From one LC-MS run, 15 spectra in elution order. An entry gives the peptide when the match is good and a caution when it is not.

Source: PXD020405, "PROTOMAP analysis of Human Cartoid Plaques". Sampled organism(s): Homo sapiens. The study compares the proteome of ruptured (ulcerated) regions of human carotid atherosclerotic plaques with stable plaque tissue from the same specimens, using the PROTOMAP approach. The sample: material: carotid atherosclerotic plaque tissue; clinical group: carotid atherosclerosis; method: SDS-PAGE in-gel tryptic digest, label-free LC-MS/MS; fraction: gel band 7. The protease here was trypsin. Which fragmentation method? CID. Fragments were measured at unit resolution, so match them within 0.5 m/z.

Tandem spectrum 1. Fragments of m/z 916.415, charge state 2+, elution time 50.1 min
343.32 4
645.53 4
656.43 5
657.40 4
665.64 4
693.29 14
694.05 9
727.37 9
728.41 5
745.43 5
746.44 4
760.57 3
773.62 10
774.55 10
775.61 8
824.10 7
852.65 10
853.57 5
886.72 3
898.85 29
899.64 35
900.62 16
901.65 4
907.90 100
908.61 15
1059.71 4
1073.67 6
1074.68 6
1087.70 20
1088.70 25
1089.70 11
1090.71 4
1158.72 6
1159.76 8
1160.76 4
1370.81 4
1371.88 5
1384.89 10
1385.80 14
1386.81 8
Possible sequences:
1) EGTC[+57.0215]PEAPTDEC[+57.0215]K[+14.0157]PVK (very weak, 20%)
2) EGTC[+57.0215]PEAPTDE[+14.0157]C[+57.0215]KPVK (very weak, 15%)
3) EGTC[+57.0215]PEAPTD[+14.0157]EC[+57.0215]KPVK (very weak, 5%)
Peak identities under the best match:
precursor-H2O^2	907.90
y9	1087.70
y12^2	693.29
y6	774.55
y12	1384.89
b7-H2O	727.37
y10	1158.72
b7	745.43
b6-H2O	656.43
y3	343.32
y5	645.53

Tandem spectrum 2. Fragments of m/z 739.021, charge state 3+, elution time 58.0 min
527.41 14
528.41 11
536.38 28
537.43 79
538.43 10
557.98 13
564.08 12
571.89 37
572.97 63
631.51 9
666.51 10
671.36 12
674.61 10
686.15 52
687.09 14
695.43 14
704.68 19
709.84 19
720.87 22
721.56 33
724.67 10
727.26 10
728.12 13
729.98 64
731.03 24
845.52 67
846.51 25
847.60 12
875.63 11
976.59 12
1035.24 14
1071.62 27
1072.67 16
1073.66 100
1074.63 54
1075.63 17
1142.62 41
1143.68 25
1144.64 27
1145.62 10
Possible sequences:
1) NLRE[+14.0157]GTC[+57.0215]PEAPTDEC[+57.0215]KPVK (weak, 45%)
2) NLR[+14.0157]EGTC[+57.0215]PEAPTDEC[+57.0215]KPVK (weak, 40%)
Peak identities under the best match:
y9	1073.66
y9^2	537.43
b7	845.52
y10^2	572.97
y9 isotope	1074.63
y12^2	686.15
b10	1142.62
b10^2	571.89
b9^2	536.38
y10	1144.64
b9	1071.62
b7 isotope	846.51
b10 isotope	1143.68
b9 isotope	1072.67
b18^2	1035.24
b4	527.41
y8	976.59
y10-H2O^2 or y15^3	564.08
y7	875.63
y10 isotope	1145.62
y5	631.51

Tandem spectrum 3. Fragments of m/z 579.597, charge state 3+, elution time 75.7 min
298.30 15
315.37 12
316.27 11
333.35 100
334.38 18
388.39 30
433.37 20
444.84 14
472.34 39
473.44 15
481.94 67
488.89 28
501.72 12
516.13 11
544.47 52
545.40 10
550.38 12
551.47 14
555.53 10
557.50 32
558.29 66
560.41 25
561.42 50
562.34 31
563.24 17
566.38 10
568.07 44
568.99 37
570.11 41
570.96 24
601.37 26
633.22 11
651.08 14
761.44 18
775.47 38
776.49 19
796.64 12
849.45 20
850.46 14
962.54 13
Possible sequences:
1) LC[+57.0215]M[+15.9949]GSGLNLC[+71.0371]EPNNK (weak, 40%)
Peak identities:
b9^2	481.94
y9^2	558.29
y4	472.34
y6	775.47
y6^2	388.39
y5	601.37
b8	849.45
y6 isotope	776.49
y4 isotope	473.44
y7^2	444.84
b8 isotope	850.46
b9	962.54
y8^2	501.72
b11^2	633.22

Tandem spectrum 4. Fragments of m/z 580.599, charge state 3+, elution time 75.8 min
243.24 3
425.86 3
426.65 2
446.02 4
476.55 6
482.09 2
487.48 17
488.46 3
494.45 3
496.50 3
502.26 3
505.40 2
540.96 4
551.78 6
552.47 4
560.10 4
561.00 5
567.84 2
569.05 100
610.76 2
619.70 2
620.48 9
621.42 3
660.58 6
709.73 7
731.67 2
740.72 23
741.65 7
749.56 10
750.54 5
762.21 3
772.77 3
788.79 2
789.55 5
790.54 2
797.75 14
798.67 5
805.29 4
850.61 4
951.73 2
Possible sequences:
1) IEC[+57.0215]VSAETTEDC[+71.0371]IAK (moderate, 70%)
Peak identities:
y13-H2O^2	740.72
y4-H2O or b9-H2O^2	487.48
b14^2	797.75
y6	749.56
y5	620.48
y8^2	476.55
b7	789.55
y6 isotope	750.54
b10^2	561.00
b8^2	446.02
y9^2	540.96
y7	850.61
b2	243.24
b4	502.26
b9^2	496.50
y7^2	425.86
y5 isotope	621.42
b7 isotope	790.54

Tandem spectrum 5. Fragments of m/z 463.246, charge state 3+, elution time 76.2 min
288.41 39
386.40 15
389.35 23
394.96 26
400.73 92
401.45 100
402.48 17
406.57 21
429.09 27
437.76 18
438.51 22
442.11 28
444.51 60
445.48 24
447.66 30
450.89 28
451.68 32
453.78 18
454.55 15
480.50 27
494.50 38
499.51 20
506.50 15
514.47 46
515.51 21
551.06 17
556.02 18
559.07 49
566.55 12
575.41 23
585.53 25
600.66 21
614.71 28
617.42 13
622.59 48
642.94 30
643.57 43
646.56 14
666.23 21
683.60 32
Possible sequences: unassigned

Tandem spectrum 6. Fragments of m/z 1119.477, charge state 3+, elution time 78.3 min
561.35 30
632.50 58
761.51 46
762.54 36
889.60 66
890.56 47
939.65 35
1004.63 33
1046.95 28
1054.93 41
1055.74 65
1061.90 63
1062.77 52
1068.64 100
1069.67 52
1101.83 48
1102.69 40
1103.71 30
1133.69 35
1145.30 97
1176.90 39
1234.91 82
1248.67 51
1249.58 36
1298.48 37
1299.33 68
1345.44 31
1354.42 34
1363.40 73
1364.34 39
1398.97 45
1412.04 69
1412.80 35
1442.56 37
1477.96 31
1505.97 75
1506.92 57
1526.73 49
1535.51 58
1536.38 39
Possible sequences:
1) [+27.9949]-TAM[+15.9949]STPHVAEPAENEQDEQDENGAEASADLR (very weak, 20%)
2) TAM[+15.9949]S[+27.9949]TPHVAEPAENEQDEQDENGAEASADLR (very weak, 10%)
Peak identities under the best match:
b22^2	1234.91
b25^2	1363.40
y9	889.60
b19^2	1055.74
y6	632.50
b29^2	1535.51
y9 isotope	890.56
y7	761.51
b26^2	1398.97
b24^2	1298.48
b27^2	1442.56
b28^2	1477.96
y5	561.35

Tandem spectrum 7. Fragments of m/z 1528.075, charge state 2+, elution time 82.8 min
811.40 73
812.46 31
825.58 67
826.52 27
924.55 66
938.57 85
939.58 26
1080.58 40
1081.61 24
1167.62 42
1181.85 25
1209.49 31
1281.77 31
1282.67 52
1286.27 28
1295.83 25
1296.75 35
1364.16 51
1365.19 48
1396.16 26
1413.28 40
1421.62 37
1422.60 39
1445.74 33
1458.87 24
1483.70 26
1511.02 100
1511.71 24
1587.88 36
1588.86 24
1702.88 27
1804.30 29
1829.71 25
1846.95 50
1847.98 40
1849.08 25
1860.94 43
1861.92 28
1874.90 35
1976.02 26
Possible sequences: unidentified

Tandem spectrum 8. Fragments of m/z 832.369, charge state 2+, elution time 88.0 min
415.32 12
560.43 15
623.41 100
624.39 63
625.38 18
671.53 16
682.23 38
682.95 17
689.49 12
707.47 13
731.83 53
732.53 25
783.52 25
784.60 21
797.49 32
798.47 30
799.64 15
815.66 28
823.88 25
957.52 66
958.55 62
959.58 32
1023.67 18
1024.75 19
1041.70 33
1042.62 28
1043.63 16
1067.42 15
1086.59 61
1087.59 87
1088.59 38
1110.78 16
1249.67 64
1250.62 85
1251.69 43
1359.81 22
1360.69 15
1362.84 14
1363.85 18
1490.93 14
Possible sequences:
1) TTVLYEC[+57.0215]C[+71.0371]PGYMR (strong, 90%)
Modified residues: carbamidomethylation on C7 and propionamide on C8
Calculated mass: 1662.7204 Da
Bond coverage: 6 of 12
Residues the ladder does not order: T1-V3, P9-R13
Peak identities:
y5	623.41
y7	957.52
y9	1249.67
y8	1086.59
y10^2	682.23
b8	1041.70
y6	797.49
b8 isotope	1042.62
b8-H2O	1023.67
b5-H2O	560.43
y10	1362.84
b6	707.47
b4	415.32
b6-H2O	689.49

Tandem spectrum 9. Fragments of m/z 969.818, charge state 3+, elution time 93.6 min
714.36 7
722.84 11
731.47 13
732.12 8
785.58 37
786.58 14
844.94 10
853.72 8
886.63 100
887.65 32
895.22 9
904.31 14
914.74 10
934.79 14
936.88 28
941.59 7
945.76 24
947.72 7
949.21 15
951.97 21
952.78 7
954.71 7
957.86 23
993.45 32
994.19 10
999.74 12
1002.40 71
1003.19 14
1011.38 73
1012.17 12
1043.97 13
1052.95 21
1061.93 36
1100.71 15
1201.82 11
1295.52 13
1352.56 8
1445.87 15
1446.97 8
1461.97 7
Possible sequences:
1) IVQTYHVNM[+15.9949]AGTN[+0.9840]PYTTITPQEINGK (very weak, 30%)
2) IVQTYHVN[+0.9840]M[+15.9949]AGTNPYTTITPQEINGK (very weak, 25%)
3) IVQTYHVNM[+15.9949]AGTNPYTTITPQEINGK at M+1 (very weak, 20%)
4) IVQ[+0.9840]TYHVNM[+15.9949]AGTNPYTTITPQEINGK (very weak, 10%)
Peak identities under the best match:
y8	886.63
b18^2	1011.38
y7	785.58
b19^2	1061.93
y8 isotope	887.65
y10	1100.71
y7 isotope	786.58
y13^2	731.47
y9	999.74
y11	1201.82
y13	1461.97

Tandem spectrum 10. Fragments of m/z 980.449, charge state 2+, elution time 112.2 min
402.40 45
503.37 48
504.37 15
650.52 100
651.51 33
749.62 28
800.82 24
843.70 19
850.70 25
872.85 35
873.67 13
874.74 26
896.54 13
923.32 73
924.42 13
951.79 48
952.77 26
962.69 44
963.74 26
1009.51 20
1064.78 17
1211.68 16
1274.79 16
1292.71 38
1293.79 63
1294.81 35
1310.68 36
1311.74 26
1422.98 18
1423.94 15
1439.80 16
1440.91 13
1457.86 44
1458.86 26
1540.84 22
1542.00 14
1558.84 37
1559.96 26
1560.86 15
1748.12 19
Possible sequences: not identified

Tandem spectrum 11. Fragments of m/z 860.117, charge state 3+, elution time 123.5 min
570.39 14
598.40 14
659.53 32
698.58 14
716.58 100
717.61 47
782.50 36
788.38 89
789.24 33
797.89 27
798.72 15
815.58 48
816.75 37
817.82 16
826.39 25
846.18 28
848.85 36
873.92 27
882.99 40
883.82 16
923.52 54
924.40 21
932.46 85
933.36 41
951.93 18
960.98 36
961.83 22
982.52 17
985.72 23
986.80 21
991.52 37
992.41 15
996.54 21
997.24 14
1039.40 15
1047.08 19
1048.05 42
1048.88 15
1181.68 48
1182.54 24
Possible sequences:
1) GC[+57.0215]PAVLPIDHVYGTLGIVGATTT[-18.0106]QR (very weak, 10%)
2) GC[+57.0215]PAVLPIDHVYGTLGIVGAT[-18.0106]TTQR (very weak, 10%)
3) GC[+57.0215]PAVLPIDHVYGTLGIVGATT[-18.0106]TQR (very weak, 10%)
Peak identities under the best match:
y7	716.58
b18^2	932.46
y8	815.58
y7 isotope	717.61
y20^2	1048.05
y19^2	991.52
b19^2	960.98
y6	659.53
b15^2	797.89
b16^2	826.39
y10	985.72
y5-H2O or a6	570.39
b6	598.40

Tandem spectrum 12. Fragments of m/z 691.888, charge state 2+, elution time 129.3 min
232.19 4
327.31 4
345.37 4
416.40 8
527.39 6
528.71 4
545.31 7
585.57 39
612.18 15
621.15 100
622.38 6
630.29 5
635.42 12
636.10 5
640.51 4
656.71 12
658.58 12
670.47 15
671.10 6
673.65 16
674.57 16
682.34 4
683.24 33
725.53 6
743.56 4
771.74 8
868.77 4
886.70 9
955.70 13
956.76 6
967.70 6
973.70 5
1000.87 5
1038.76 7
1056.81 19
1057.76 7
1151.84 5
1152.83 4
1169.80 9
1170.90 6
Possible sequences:
1) AAAIT[-18.0106]SDILEALGR (very weak, 30%)
2) AAAITS[-18.0106]DILEALGR (very weak, 25%)
3) AAAITSD[-18.0106]ILEALGR (very weak, 25%)
4) AAAITSDILE[-18.0106]ALGR (very weak, 10%)
Peak identities under the best match:
y12^2	621.15
y11^2	585.57
precursor-H2O^2	683.24
y10	1056.81
y12-H2O^2	612.18
y9-H2O	955.70
y6	658.58
y13^2	656.71
y11	1169.80
y8	886.70
y4	416.40
y7	771.74
y10 isotope	1057.76
y5-H2O	527.39
b10	967.70
y11 isotope	1170.90
b8	725.53
y9	973.70
y8-H2O	868.77
y2	232.19
y3	345.37
y6-H2O	640.51

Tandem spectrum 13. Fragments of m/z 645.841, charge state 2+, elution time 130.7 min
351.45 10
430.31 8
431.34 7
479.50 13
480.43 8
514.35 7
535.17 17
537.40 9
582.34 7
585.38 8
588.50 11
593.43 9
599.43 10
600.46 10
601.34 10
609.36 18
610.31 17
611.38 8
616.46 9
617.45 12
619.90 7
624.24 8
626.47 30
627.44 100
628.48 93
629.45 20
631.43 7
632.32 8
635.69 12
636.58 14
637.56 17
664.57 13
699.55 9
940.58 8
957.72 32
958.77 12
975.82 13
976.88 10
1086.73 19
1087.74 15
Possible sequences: unknown

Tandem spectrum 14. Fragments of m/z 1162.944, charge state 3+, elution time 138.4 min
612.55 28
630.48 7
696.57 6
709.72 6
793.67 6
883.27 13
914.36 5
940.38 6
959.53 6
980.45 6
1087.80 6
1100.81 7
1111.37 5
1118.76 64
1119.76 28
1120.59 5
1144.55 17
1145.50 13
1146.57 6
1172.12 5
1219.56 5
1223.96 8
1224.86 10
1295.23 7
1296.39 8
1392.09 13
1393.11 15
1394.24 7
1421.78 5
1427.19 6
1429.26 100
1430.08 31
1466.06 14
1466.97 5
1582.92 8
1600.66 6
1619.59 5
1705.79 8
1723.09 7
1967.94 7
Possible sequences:
1) ASNPFLPGGGPATGPSVTNPFQPAPPATLTLN[+0.9840]QLR (very weak, 35%)
2) ASNPFLPGGGPATGPSVTNPFQPAPPATLTLNQ[+0.9840]LR (very weak, 15%)
Peak identities under the best match:
y29^2	1429.26
b6-H2O	612.55
y13	1393.11
y16^2	883.27
y11	1224.86
y13 isotope	1394.24
b6	630.48
b19	1723.09
b33^2	1600.66
y17^2	940.38
b23-H2O^2	1087.80

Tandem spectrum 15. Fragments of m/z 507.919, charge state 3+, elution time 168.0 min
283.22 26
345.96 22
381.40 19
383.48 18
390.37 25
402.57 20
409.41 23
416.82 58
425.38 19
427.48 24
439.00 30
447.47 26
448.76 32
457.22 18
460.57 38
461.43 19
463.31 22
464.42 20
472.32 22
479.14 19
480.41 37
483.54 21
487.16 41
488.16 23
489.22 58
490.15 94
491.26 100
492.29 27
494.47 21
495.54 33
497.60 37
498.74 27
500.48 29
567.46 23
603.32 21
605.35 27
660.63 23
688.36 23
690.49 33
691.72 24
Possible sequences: none found